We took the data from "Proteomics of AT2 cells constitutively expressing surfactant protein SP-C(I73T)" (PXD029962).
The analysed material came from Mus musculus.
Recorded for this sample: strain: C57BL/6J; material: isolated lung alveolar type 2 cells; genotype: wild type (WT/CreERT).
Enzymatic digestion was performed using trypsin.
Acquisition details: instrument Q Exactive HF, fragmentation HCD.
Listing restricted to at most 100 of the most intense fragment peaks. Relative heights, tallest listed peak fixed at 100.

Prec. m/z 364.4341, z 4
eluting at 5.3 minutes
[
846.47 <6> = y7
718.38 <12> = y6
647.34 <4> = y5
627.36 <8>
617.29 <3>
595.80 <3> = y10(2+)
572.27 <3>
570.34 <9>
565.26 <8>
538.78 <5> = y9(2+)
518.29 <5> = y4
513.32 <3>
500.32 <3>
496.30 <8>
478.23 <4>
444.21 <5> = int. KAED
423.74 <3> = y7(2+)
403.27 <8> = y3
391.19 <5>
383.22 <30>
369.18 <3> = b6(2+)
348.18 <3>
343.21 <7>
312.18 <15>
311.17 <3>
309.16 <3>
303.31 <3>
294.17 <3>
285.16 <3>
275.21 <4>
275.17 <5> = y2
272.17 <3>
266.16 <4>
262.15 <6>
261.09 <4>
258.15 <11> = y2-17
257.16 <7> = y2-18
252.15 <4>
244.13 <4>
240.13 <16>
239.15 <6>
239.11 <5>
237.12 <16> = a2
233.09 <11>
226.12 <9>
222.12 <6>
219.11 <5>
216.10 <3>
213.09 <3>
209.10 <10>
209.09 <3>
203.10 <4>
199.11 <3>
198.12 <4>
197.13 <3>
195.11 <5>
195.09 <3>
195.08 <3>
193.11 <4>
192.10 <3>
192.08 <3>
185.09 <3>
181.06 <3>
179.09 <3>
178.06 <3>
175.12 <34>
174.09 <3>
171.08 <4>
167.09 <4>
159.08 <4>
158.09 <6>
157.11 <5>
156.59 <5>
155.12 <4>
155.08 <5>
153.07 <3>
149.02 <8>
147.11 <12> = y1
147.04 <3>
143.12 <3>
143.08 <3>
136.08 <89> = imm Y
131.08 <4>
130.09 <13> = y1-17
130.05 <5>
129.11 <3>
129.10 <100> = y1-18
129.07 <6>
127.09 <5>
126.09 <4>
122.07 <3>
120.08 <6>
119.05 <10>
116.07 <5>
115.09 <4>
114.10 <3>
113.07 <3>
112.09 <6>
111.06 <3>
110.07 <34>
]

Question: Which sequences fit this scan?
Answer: TYNTEKAEDKQK (99%)

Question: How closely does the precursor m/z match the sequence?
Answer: Calculated m/z 364.4335 implies an error of +1.7 ppm.

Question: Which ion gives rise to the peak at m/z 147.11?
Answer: Identity of m/z 147.11: y1 - the last residue (K), charge 1+.

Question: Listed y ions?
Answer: y1, y2, y3, y4, y5, y6, y7, y9 and y10.

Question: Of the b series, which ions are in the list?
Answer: b6.